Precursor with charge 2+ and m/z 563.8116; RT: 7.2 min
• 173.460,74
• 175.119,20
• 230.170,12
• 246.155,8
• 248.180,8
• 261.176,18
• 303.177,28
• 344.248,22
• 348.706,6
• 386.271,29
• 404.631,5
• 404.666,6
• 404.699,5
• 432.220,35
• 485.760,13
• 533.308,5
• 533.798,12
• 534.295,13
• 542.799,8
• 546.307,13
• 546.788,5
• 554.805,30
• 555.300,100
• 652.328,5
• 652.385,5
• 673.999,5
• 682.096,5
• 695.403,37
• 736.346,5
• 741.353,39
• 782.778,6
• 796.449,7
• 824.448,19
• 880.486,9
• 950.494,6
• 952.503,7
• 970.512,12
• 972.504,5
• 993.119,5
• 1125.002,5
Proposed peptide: [+229.1629]-RPPDEQR, probability 75%
Measured neutral mass: 1125.609 Da
Annotated peaks: [(175.119, "y1"), (303.177, "y2"), (432.220, "y3"), (741.353, "y6"), (386.271, "b1"), (695.403, "b4"), (824.448, "b5"), (952.503, "b6"), (796.449, "a5"), (554.805, "prec-H2O 2+"), (555.300, "prec-NH3 2+"), (230.170, "cleaved tag")]

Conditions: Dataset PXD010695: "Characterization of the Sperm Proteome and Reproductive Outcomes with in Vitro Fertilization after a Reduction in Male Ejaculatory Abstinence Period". The sample under study is from Homo sapiens. The sample: material: sperm from semen; clinical group: normal. Enzyme used for proteolysis: trypsin. The instrument in this experiment was Orbitrap Fusion; ions were fragmented by HCD.